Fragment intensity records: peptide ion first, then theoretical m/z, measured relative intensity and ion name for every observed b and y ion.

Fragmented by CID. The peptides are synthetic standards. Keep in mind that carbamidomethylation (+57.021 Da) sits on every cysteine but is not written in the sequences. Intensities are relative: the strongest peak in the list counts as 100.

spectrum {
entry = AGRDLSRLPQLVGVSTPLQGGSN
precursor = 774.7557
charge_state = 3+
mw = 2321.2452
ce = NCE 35
mass/charge int assignment
300.659 4.0 b(6)²⁺
334.136 5.0 y(4)
378.709 3.0 b(7)²⁺
400.194 2.0 b(4)
435.251 4.0 b(8)²⁺
462.194 5.0 y(5)
483.778 2.0 b(9)²⁺
513.278 1.0 b(5)
547.807 7.0 b(10)²⁺
575.278 3.0 y(6)
600.310 3.0 b(6)
604.349 10.0 b(11)²⁺
653.883 82.0 b(12)²⁺
672.331 37.0 y(7)
682.394 20.0 b(13)²⁺
731.928 74.0 b(14)²⁺
756.411 25.0 b(7)
825.968 68.0 b(16)²⁺
860.411 17.0 y(9)
861.979 9.0 y(17)²⁺
874.494 3.0 b(17)²⁺
905.495 2.0 y(18)²⁺
931.036 50.0 b(18)²⁺
959.479 5.0 y(10)
962.037 4.0 y(19)²⁺
966.548 4.0 b(9)
995.066 100.0 b(19)²⁺
1016.501 22.0 y(11)
1019.550 2.0 y(20)²⁺
1023.576 19.0 b(20)²⁺
1052.087 8.0 b(21)²⁺
1094.607 9.0 b(10)
1095.603 24.0 b(22)²⁺
1115.569 3.0 y(12)
1228.653 2.0 y(13)
}

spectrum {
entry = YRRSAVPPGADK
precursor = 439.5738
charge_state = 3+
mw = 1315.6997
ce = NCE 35
mass/charge int assignment
147.113 8.0 y(1)
238.640 2.0 b(3)²⁺
244.129 3.0 y(5)²⁺
262.140 5.0 y(2)
282.156 2.0 b(4)²⁺
292.656 8.0 y(6)²⁺
317.675 3.0 b(5)²⁺
333.177 2.0 y(3)
342.190 3.0 y(7)²⁺
367.209 7.0 b(6)²⁺
377.708 4.0 y(8)²⁺
390.198 5.0 y(4)
415.735 9.0 b(7)²⁺
421.224 16.0 y(9)²⁺
464.262 3.0 b(8)²⁺
476.273 2.0 b(3)
487.251 7.0 y(5)
492.772 22.0 b(9)²⁺
499.275 7.0 y(10)²⁺
528.291 41.0 b(10)²⁺
563.305 5.0 b(4)
577.325 9.0 y(11)²⁺
584.304 10.0 y(6)
585.804 100.0 b(11)²⁺
683.372 1.0 y(7)
733.410 3.0 b(6)
}

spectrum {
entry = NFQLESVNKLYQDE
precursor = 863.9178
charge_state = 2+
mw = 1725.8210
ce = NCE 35
mass/charge int assignment
262.119 1.0 b(2)
263.087 3.0 y(2)
390.177 13.0 b(3)
391.146 24.0 y(3)
503.261 11.0 b(4)
530.775 3.0 b(9)²⁺
554.209 35.0 y(4)
587.317 9.0 b(10)²⁺
612.791 3.0 y(10)²⁺
632.304 15.0 b(5)
667.293 18.0 y(5)
668.848 22.0 b(11)²⁺
669.333 20.0 y(11)²⁺
719.336 14.0 b(6)
732.878 22.0 b(12)²⁺
733.362 69.0 y(12)²⁺
790.391 89.0 b(13)²⁺
795.388 17.0 y(6)
806.896 5.0 y(13)²⁺
818.404 12.0 b(7)
909.431 40.0 y(7)
932.447 11.0 b(8)
1008.500 13.0 y(8)
1060.542 22.0 b(9)
1095.532 28.0 y(9)
1173.626 100.0 b(10)
1224.574 15.0 y(10)
1336.690 80.0 b(11)
1337.658 89.0 y(11)
1464.748 12.0 b(12)
1465.717 21.0 y(12)
}

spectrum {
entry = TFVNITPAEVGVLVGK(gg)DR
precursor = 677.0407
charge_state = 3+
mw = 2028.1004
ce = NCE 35
mass/charge int assignment
249.123 12.0 b(2)
290.146 1.0 y(2)
348.192 6.0 b(3)
401.233 1.0 y(6)²⁺
462.235 4.0 b(4)
528.812 2.0 y(9)²⁺
532.284 5.0 y(3)
575.319 15.0 b(5)
589.305 23.0 y(4)
628.852 1.0 y(11)²⁺
688.374 11.0 y(5)
727.902 100.0 y(13)²⁺
784.444 17.0 y(14)²⁺
801.458 10.0 y(6)
841.465 40.0 y(15)²⁺
844.456 1.0 b(8)
870.488 1.0 b(16)²⁺
890.999 48.0 y(16)²⁺
900.526 4.0 y(7)
928.002 1.0 b(17)²⁺
957.548 7.0 y(8)
973.499 1.0 b(9)
1056.616 2.0 y(9)
1129.589 2.0 b(11)
1228.657 2.0 b(12)
1353.749 2.0 y(12)
}

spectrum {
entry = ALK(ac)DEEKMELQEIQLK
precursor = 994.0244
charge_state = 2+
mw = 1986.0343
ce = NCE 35
mass/charge int assignment
355.234 24.0 b(3)
388.255 17.0 y(3)
470.261 14.0 b(4)
501.340 39.0 y(4)
558.766 4.0 b(9)²⁺
599.304 15.0 b(5)
615.308 14.0 b(10)²⁺
630.382 42.0 y(5)
679.337 20.0 b(11)²⁺
694.876 3.0 y(11)²⁺
728.346 28.0 b(6)
743.858 73.0 b(12)²⁺
758.441 36.0 y(6)
759.398 27.0 y(12)²⁺
800.400 18.0 b(13)²⁺
816.911 7.0 y(13)²⁺
856.441 22.0 b(7)
864.430 14.0 b(14)²⁺
871.525 57.0 y(7)
901.964 88.0 y(14)²⁺
920.972 14.0 b(15)²⁺
958.506 22.0 y(15)²⁺
987.482 8.0 b(8)
1000.567 21.0 y(8)
1116.524 61.0 b(9)
1131.608 100.0 y(9)
1229.608 54.0 b(10)
1259.703 73.0 y(10)
1357.667 32.0 b(11)
1388.745 31.0 y(11)
1486.709 37.0 b(12)
1517.788 23.0 y(12)
1599.793 36.0 b(13)
1632.815 30.0 y(13)
1727.852 17.0 b(14)
1802.920 1.0 y(14)
1840.936 4.0 b(15)
}

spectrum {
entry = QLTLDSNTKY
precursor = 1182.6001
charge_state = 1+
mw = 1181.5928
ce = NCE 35
mass/charge int assignment
411.224 10.8 y(3)
456.282 2.4 b(4)
525.267 8.4 y(4)
571.309 8.4 b(5)
612.299 100.0 y(5)
658.341 4.8 b(6)
727.326 34.9 y(6)
772.384 10.8 b(7)
840.410 24.1 y(7)
873.431 20.5 b(8)
941.457 50.6 y(8)
1001.526 65.0 b(9)
1054.542 6.0 y(9)
}

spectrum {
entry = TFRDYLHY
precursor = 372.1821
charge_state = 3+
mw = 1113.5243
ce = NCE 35
mass/charge int assignment
182.081 100.0 y(1)
203.116 5.0 b(3)²⁺
216.616 11.0 y(3)²⁺
249.123 7.0 b(2)
260.629 9.0 b(4)²⁺
298.147 3.0 y(4)²⁺
319.140 18.0 y(2)
342.161 5.0 b(5)²⁺
355.661 22.0 y(5)²⁺
405.224 2.0 b(3)
432.224 29.0 y(3)
433.711 62.0 y(6)²⁺
467.233 17.0 b(7)²⁺
507.246 94.0 y(7)²⁺
520.251 5.0 b(4)
595.287 10.0 y(4)
710.314 1.0 y(5)
796.399 2.0 b(6)
}

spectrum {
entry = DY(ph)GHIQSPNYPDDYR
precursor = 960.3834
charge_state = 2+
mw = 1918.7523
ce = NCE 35
mass/charge int assignment
338.182 54.0 y(2)
359.064 2.0 b(2)
416.085 1.0 b(3)
453.209 15.0 y(3)
553.144 36.0 b(4)
568.236 2.0 y(4)
665.289 80.0 y(5)
666.228 51.0 b(5)
752.844 10.0 y(12)²⁺
781.355 13.0 y(13)²⁺
794.287 55.0 b(6)
828.352 19.0 y(6)
881.319 29.0 b(7)
902.870 58.0 y(14)²⁺
942.395 52.0 y(7)
978.372 3.0 b(8)
1039.448 100.0 y(8)
1092.415 15.0 b(9)
1126.480 85.0 y(9)
1254.539 43.0 y(10)
1255.478 76.0 b(10)
1352.531 2.0 b(11)
1367.623 32.0 y(11)
1467.558 16.0 b(12)
1582.585 49.0 b(13)
1745.648 5.0 b(14)
}

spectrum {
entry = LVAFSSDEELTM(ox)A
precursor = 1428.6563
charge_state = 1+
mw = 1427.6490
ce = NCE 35
mass/charge int assignment
451.222 3.2 y(4)
580.265 2.1 y(5)
709.307 7.4 y(6)
720.356 7.4 b(7)
824.334 3.2 y(7)
849.399 21.1 b(8)
911.366 13.7 y(8)
978.441 66.3 b(9)
998.398 18.9 y(9)
1091.526 92.6 b(10)
1145.467 25.3 y(10)
1192.573 73.7 b(11)
1216.504 43.2 y(11)
1315.572 1.1 y(12)
1339.609 100.0 b(12)
}